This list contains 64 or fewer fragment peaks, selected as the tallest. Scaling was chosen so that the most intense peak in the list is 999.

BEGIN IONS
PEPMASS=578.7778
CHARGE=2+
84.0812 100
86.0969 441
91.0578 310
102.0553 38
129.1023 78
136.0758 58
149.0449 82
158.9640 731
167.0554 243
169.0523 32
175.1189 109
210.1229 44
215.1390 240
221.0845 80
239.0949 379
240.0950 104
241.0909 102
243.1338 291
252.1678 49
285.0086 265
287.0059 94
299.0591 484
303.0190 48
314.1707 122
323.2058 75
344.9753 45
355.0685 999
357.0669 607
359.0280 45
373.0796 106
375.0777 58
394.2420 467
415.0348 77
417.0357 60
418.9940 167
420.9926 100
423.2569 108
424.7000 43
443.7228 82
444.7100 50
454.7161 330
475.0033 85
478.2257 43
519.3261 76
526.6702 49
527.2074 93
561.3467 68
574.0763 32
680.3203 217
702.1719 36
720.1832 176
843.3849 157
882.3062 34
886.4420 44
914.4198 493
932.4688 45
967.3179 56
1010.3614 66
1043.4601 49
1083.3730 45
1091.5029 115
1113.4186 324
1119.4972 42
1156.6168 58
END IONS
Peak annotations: y1 = 175.1189, y4 = 478.2257, y6 = 680.3203, y7 = 843.3849, y8 = 914.4198, y9 = 1043.4601, b2 = 243.1338, b3 = 314.1707, a2 = 215.1390, L/I immonium = 86.0969, E immonium = 102.0553, Y immonium = 136.0758
Proposed peptides:
* IEAYTTSTDR (almost certain, 99%)
PTMs: none
Monoisotopic mass: 1155.5408 Da
Error: +0.2 ppm
Share of listed intensity explained: 22%
Bond coverage: 6 of 9
Protein: Uncharacterized protein (NVIE_027130, A0A060HU87)
Position in protein: 235-244
Order taken from the database: S7-D9

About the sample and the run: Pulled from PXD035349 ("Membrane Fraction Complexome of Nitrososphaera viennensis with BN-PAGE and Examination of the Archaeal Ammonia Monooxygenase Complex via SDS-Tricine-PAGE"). Sample organism: Nitrososphaera viennensis EN76. The sample: strain: EN76; material: membrane fraction; medium: freshwater medium with ammonium chloride and pyruvate; setting: continuous bioreactor culture; extract: n-dodecyl-beta-D-maltoside solubilised membrane proteins, gel bands. The proteins were cleaved with trypsin. Mass spectrometer used: Q Exactive HF. These are deconvoluted peaks, so an ion of higher charge, the precursor included, can appear at its 1+ m/z.